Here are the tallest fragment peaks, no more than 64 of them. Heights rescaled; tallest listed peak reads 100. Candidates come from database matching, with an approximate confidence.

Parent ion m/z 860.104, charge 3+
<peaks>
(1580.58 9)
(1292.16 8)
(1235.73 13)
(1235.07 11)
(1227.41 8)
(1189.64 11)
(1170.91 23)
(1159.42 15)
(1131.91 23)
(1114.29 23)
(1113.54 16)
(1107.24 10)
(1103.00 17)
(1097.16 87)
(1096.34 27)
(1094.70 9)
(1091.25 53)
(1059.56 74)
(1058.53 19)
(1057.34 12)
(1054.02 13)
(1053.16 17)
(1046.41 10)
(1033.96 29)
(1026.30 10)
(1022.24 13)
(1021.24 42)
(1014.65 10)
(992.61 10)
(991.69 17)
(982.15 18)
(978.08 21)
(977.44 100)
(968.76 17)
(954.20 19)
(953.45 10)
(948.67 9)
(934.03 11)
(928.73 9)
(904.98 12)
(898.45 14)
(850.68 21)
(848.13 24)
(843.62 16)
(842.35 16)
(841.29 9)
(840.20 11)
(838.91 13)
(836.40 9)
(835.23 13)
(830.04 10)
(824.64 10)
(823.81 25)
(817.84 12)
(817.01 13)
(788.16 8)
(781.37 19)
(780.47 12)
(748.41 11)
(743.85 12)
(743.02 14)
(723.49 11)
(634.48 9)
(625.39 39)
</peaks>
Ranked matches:
  SLDPVISANWLDNM(ox)YNIEILNK | 90%
PTMs: oxidation on M14
Calculated monoisotopic mass: 2577.2785 Da
Share of listed intensity explained: 23%
Cleavages seen: 11 of 21
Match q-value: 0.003
Residues whose order the peaks leave open: S1-L2, D3-V5, N9-W10, L11-D12, N13-Y15, N16-I17, L20-K22
Fragment matches: 625.39 = b(6), 634.48 = y(10)^2+, 748.41 = y(12)^2+, 843.62 = y(7), 898.45 = y(14)^2+, 934.03 = y(15)^2+, 977.44 = y(16)^2+, 982.15 = b(17)^2+, 1033.96 = y(17)^2+, 1046.41 = b(18)^2+, 1103.00 = b(19)^2+, 1189.64 = y(20)^2+

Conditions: The study covers Bathymodiolus thermophilus and Bathymodiolus azoricus. Experimental condition: material: gill tissue. Digestion was done with trypsin. Expect fragment mass errors of up to 0.5 m/z.